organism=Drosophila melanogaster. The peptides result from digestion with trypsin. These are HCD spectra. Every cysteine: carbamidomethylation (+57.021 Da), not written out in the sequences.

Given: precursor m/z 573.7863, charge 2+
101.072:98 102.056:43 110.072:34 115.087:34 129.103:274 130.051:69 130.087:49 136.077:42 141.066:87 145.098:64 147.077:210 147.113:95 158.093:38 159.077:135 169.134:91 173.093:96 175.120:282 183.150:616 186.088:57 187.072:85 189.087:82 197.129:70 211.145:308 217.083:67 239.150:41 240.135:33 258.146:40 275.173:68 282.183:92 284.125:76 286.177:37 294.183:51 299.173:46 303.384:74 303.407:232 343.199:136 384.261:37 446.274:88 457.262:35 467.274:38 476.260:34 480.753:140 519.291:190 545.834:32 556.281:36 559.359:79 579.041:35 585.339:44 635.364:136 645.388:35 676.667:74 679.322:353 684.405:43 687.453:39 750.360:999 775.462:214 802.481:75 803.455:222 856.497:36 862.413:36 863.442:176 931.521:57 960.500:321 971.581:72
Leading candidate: GEPIACGSTVR - confident, 99%
Chemical formula: C46H79N15O17S
Matched intensity: 38%
Backbone bonds with an ion: 6 of 10
Protein's organism: Drosophila melanogaster
Labelled peaks: immonium E 102.056 | y1-NH3+ 158.093 | a2+ 159.077 | y1+ 175.120 | b2+ 187.072 | int PIA 282.183 | b3+ 284.125 | y9++ 480.753 | y5+ 519.291 | y6+ 679.322 | y7+ 750.360 | y8+ 863.442 | y9+ 960.500